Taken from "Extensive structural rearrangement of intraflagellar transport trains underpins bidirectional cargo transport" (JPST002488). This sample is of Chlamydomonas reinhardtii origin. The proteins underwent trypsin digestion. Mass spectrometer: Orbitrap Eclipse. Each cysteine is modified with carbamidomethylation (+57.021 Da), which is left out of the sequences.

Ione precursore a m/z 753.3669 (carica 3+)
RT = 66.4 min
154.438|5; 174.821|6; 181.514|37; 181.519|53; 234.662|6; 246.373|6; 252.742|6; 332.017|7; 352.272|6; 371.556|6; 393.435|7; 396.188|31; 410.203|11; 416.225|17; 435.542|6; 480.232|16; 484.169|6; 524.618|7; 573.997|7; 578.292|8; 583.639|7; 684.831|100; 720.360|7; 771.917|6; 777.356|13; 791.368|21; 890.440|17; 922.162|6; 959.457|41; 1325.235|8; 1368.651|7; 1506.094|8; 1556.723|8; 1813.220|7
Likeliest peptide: AYWDQIIPPGSAPAPYDGPSR
Confidence: very likely
Alternative assignments: none in contention
Chemical formula: C104H148N26O31 | Precursor error: -0.7 ppm | Intensity explained: 54% | Bond coverage: 5 of 20 | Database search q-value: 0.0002 | Measured neutral mass: 2257.079 Da
Assignments: 396.188 -> y7^2+, 410.203 -> internal PPGSA, 416.225 -> y4, 480.232 -> y9^2+, 684.831 -> y14^2+, 777.356 -> b6, 791.368 -> y7, 890.440 -> b7, 959.457 -> y9, 1368.651 -> y14